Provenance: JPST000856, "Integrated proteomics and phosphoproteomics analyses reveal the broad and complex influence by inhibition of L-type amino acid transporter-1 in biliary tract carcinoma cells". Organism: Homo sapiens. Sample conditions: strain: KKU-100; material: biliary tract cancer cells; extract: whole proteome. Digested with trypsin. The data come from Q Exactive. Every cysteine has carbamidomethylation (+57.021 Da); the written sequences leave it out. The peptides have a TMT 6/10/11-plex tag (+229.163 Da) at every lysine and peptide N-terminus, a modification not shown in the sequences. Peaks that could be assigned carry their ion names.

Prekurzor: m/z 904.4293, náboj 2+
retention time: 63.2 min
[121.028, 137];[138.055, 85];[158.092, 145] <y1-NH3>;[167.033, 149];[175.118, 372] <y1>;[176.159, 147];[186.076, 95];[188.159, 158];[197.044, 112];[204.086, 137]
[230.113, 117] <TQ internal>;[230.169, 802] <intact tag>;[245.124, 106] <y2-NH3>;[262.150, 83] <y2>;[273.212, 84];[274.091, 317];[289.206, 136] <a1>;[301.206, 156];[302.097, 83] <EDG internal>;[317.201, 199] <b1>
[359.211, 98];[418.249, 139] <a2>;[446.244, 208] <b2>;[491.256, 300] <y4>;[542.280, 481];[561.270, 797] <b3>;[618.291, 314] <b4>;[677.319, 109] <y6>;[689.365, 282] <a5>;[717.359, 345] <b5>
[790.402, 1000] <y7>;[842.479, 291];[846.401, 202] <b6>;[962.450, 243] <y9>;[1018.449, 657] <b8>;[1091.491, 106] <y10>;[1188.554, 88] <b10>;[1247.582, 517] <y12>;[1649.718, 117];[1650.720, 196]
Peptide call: SEDGVEGDLGETQSR
Match probability: 99%
Modifications: only the fixed ones | Molecular formula: C69[13C]4H119N20[15N]O32 | Bonds covered: 12 of 14 | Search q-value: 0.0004 | From protein: Neuroblast differentiation-associated protein AHNAK (AHNAK, Q09666) | Protein's organism: Homo sapiens | Neutral mass: 1806.844 Da | Residues the ladder does not order: G7-D8, T12-Q13